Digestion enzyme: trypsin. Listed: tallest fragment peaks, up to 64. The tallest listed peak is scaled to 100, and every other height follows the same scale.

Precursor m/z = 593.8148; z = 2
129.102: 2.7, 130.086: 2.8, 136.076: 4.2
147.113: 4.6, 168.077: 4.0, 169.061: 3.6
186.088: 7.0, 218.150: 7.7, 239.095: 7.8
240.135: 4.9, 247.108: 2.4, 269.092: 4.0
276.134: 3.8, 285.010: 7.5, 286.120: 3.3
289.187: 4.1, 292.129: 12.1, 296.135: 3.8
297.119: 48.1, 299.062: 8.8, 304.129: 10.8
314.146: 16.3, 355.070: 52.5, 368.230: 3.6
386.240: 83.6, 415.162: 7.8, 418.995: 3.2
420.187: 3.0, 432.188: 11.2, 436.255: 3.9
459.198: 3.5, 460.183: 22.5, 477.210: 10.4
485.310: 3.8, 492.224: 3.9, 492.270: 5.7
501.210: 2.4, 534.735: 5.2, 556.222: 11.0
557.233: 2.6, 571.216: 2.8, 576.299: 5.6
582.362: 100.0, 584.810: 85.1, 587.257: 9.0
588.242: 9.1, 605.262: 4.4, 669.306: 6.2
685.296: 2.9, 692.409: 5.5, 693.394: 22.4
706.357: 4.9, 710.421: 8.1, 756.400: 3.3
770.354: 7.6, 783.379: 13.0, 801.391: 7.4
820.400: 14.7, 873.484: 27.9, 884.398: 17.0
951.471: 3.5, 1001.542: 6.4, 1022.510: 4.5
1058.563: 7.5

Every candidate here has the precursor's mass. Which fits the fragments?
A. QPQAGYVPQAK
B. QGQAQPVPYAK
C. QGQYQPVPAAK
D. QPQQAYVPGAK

Option C.

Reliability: 0.99
Matched peaks:
y1 +K: 147.113
y2 +A: 218.150
y3 +A: 289.187
y4 +P: 386.240
y5 +V: 485.310
y6 +P: 582.362
y7 +Q: 710.421
y8 +Y: 873.484
y9 +Q: 1001.542
y10 +G: 1058.563
b2 +QG: 186.088
b3 +Q: 314.146
b4 +Y: 477.210
b7 +QPV: 801.391
y1-H2O: 129.102
y1-NH3: 130.086
y4-H2O: 368.230
y7-NH3: 693.394
b2-H2O: 168.077
b2-NH3: 169.061
b3-H2O: 296.135
b3-NH3: 297.119
b4-H2O: 459.198
b4-NH3: 460.183
b5-H2O: 587.257
b5-NH3: 588.242
b6-NH3: 685.296
b7-H2O: 783.379
b9-H2O: 951.471
b10-H2O: 1022.510
prec-H2O²⁺: 584.810
PAA internal: 240.135
QY internal: 292.129
QYQ internal: 420.187
PVPAA internal: 436.255
immonium Y: 136.076